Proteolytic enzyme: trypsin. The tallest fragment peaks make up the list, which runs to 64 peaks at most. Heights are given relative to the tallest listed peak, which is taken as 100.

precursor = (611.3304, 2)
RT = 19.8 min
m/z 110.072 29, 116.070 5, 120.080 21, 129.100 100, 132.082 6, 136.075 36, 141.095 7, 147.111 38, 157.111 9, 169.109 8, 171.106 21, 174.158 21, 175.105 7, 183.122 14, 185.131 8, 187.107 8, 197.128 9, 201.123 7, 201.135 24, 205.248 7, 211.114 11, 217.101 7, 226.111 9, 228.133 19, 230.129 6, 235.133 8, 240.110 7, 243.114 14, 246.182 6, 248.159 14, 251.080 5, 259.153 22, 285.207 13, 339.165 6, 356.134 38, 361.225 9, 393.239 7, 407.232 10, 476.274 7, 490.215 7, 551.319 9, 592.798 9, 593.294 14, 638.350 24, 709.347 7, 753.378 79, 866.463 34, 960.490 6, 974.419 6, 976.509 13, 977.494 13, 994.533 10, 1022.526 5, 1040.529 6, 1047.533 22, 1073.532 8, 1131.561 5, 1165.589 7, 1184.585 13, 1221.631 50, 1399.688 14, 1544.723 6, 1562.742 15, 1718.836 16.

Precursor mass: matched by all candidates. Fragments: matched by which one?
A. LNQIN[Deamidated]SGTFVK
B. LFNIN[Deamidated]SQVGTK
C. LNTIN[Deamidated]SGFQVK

A = LNQIN[Deamidated]SGTFVK. Totals of matched b and y ions: 8 for A, 2 for B and 4 for C.

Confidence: 99%
Fragment assignments: 753.378: y7, 147.111: y1, 866.463: y8, 638.350: y6, 120.080: Imm-F, 228.133: b2, 977.494: y9-NH3, 976.509: y9-H2O, 994.533: y9, 551.319: y5, 339.165: b3-NH3, 246.182: y2